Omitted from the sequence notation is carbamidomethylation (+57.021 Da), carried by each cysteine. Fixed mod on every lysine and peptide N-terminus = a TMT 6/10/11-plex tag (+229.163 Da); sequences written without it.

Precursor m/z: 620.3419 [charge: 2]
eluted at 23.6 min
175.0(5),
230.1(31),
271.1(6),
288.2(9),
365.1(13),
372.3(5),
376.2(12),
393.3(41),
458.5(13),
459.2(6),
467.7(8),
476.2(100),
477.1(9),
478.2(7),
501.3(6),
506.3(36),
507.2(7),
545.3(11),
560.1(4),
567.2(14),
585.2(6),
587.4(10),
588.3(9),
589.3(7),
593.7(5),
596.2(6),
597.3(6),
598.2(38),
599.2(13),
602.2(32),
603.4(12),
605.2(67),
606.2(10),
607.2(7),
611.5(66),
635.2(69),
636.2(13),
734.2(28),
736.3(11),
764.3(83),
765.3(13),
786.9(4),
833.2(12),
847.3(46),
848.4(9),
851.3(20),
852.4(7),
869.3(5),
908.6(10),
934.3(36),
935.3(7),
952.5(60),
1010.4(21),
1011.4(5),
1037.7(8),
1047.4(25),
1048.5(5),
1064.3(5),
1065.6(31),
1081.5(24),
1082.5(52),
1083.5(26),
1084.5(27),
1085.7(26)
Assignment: YLEESTIR
Conf.: 0.99
Also possible: -
Mods: only the fixed ones; Chemical formula: C52[13C]4H91N12[15N]O18; Theoretical neutral mass: 1238.6710 Da; Mass error: -1.4 ppm; Share of listed intensity explained: 64%; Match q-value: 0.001; Protein match: Angiomotin-like protein 1 (AMOTL1, Q8IY63); Protein's organism: Homo sapiens
Interpreted peaks: 175.0 -> y1; 288.2 -> y2; 476.2 -> y4; 605.2 -> y5; 734.2 -> y6; 847.3 -> y7; 393.3 -> b1; 506.3 -> b2; 635.2 -> b3; 764.3 -> b4; 851.3 -> b5; 952.5 -> b6; 1065.6 -> b7; 271.1 -> y2-NH3; 459.2 -> y4-NH3; 833.2 -> b5-H2O; 934.3 -> b6-H2O; 1047.4 -> b7-H2O; 365.1 -> a1; 736.3 -> a4; 611.5 -> precursor-H2O(2+); 477.1 -> y4 isotope; 507.2 -> b2 isotope; 606.2 -> y5 isotope; 636.2 -> b3 isotope; 765.3 -> b4 isotope; 848.4 -> y7 isotope; 852.4 -> b5 isotope; 935.3 -> b6-H2O isotope; 1048.5 -> b7-H2O isotope

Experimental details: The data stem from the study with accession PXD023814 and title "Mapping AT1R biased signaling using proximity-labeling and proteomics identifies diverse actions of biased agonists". Organism(s): Homo sapiens. Sample conditions: material: cells (streptavidin-enriched proximity-labeled proteins); genotype: doxycycline-inducible AT1R-APEX overexpression; extract: biotin-streptavidin enrichment; method: TMT multiplexed labeling, Orbitrap. Proteins were proteolysed with trypsin. Fragmentation was done with CID. MS2 resolution: low (0.5 m/z tolerance).